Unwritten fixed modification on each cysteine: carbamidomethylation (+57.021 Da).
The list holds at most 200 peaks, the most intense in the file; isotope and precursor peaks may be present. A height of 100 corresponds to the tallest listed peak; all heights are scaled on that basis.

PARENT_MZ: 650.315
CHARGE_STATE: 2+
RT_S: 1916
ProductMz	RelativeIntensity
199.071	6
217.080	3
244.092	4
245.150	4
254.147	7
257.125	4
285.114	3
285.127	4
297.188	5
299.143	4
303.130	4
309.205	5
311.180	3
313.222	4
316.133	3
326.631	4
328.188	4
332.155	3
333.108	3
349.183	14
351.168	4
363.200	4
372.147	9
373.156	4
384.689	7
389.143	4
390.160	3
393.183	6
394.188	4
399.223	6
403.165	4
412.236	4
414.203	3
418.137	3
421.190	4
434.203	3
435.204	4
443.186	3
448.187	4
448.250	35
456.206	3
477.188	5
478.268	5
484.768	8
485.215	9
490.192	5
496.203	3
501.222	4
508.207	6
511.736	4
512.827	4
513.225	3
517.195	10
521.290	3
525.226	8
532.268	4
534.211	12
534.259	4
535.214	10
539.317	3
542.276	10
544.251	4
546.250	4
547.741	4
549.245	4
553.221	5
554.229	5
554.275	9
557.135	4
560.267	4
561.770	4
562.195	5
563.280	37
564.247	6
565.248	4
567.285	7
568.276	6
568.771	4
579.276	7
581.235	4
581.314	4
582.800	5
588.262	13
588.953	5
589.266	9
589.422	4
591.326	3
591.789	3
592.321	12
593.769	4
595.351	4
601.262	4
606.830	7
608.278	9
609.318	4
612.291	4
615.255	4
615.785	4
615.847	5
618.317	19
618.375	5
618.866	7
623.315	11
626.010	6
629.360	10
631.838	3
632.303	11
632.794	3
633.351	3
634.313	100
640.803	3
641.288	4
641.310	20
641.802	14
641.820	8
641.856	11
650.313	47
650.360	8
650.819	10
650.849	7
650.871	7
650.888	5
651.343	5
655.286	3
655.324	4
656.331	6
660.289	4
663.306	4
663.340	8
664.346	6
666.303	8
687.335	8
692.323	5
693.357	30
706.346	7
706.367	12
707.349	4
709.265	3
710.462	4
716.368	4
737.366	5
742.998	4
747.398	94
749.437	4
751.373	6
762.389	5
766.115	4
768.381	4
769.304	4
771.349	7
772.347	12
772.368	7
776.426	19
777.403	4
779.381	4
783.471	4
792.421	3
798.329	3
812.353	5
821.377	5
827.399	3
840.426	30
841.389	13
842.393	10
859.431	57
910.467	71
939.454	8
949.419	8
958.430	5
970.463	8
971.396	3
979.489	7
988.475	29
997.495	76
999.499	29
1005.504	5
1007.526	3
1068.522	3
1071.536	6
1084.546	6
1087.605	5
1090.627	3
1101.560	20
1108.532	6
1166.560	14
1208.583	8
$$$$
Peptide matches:
1. SSQSYLADVSSR (99%)
Modified residues: none | Elemental formula: C53H86N16O22 | Share of listed intensity explained: 36% | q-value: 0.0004 | Precursor neutral mass: 1298.615 Da
Fragment matches:
349.183,y3
448.250,y4
563.280,y5
634.313,y6
747.398,y7
910.467,y8
997.495,y9
303.130,b3
390.160,b4
553.221,b5
666.303,b6
332.155,y3-NH3
546.250,y5-NH3
979.489,y9-H2O
1108.532,y10-NH3
554.275,y10-H2O 2+
372.147,b4-H2O
525.226,a5
641.310,precursor-H2O 2+
641.802,precursor-NH3 2+
650.313,precursor 2+
399.223,int. LADV
650.819,precursor 2+ M+1
Another precursor seems to contribute: AKIEPVVEEMR, 2+, precursor 650.85. Ions: b3 313.222, y3 435.204, b5 539.317, y4 564.247, y7 859.431, y8 988.475, y9 1101.560

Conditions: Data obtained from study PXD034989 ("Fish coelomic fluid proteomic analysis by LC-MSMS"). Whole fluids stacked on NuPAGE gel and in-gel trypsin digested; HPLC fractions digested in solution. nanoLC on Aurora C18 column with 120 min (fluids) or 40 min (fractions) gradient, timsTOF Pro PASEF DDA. The proteins underwent trypsin digestion. Note that the instrument was timsTOF Pro.